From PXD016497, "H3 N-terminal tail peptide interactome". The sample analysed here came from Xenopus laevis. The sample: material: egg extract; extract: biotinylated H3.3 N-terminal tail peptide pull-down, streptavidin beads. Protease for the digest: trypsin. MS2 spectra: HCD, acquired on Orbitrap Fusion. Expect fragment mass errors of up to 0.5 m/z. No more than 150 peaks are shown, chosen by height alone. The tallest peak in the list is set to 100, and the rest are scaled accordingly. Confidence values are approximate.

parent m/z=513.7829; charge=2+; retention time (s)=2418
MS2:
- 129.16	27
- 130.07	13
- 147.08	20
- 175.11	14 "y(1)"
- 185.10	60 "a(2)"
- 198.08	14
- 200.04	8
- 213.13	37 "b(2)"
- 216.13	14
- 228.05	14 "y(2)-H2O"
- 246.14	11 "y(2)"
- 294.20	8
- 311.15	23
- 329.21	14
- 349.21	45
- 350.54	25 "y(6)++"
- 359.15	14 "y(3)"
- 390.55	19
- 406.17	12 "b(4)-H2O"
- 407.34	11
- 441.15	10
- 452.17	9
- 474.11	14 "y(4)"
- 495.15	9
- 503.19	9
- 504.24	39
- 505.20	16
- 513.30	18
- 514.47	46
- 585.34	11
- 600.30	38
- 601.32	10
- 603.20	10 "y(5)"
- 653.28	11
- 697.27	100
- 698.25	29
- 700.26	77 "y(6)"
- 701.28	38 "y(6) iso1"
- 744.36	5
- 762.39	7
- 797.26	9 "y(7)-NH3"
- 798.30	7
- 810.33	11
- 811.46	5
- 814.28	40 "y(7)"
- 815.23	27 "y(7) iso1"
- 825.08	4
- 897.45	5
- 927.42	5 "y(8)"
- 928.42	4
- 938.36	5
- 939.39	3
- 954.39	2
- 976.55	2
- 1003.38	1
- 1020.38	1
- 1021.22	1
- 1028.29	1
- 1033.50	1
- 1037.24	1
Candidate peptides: {"VLNPEDIAR": 0.99}
Elemental formula: C44H75N13O15
Calculated monoisotopic mass: 1025.5506 Da
Mass error: +0.7 ppm
Intensity explained: 39%
Bonds covered: 8 of 8
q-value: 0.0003